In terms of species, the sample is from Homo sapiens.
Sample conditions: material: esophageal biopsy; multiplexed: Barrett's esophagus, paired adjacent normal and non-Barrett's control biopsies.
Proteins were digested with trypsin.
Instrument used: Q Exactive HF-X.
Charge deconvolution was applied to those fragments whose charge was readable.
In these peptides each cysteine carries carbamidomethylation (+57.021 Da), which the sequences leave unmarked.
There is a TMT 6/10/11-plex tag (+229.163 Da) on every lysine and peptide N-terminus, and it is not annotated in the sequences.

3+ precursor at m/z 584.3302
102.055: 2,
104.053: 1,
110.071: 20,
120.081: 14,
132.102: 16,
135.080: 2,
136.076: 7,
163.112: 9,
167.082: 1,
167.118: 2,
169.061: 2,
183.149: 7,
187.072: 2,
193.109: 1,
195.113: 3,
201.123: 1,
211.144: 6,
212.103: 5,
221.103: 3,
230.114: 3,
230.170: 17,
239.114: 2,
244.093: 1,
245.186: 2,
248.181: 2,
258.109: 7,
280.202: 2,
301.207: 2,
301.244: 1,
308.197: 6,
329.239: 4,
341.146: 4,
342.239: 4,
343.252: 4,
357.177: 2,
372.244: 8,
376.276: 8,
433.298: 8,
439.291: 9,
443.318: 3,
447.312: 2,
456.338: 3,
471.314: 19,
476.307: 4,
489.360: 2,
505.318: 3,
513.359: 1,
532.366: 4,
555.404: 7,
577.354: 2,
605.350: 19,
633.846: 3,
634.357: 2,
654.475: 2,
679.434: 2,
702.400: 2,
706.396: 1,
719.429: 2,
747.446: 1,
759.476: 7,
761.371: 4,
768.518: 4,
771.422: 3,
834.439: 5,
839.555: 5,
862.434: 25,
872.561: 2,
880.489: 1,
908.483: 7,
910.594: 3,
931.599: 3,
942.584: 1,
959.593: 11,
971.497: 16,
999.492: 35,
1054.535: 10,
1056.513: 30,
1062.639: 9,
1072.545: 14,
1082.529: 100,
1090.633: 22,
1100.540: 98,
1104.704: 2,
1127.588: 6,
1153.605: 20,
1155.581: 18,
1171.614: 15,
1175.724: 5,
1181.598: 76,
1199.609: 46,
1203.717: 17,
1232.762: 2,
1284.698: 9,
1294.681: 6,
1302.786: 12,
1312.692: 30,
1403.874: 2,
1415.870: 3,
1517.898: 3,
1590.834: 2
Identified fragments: 132.102 (y1), 245.186 (y2), 342.239 (y3), 439.291 (y4), 329.239 (b1), 476.307 (b2), 605.350 (b3), 702.400 (b4), 862.434 (b5), 999.492 (b6), 1100.540 (b7), 1199.609 (b8), 1312.692 (b9), 1082.529 (b7-H2O), 1181.598 (b8-H2O), 1294.681 (b9-H2O), 301.244 (a1), 577.354 (a3), 834.439 (a5), 971.497 (a6), 1072.545 (a7), 1171.614 (a8), 1284.698 (a9), 167.118 (int PP-CO), 183.149 (int IP-CO), 195.113 (int PP), 201.123 (int TV), 211.144 (int IP), 221.103 (int HT-H2O), 239.114 (int HT), 308.197 (int IPP), 102.055 (E immonium), 110.071 (H immonium), 120.081 (F immonium), 230.170 (cleaved tag)
Best candidate: VFEPCHTVIPPLL
Est. probability: 0.99
Error: -0.2 ppm
Intensity explained: 64%
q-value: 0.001
Species: Homo sapiens
Observed mass: 1749.969 Da
Residues the ladder does not order: none